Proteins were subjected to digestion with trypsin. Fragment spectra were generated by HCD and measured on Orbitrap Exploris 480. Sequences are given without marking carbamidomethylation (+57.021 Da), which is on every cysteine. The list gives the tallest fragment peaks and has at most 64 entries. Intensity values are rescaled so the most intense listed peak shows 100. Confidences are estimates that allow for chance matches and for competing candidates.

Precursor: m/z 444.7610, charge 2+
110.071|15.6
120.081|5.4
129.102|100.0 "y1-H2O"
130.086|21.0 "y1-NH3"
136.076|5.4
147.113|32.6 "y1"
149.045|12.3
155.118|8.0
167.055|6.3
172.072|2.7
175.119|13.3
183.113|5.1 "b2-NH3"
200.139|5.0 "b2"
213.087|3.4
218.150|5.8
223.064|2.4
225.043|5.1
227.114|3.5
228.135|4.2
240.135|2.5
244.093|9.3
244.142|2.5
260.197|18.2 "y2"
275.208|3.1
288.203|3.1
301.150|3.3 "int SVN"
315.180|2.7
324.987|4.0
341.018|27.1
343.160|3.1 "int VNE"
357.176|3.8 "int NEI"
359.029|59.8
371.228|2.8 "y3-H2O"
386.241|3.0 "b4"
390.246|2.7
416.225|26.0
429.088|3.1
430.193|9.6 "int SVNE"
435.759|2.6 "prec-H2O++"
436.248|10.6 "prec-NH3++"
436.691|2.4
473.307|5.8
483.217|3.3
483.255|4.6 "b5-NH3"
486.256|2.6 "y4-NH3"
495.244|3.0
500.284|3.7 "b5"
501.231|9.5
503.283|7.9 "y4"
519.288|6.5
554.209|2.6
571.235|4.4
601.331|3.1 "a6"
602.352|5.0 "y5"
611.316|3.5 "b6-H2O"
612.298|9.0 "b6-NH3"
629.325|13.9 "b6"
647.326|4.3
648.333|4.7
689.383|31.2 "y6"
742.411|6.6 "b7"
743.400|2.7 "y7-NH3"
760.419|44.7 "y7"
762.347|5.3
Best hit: KASVNEIK 0.99
Formula: C38H69N11O13; Intensity explained: 55%; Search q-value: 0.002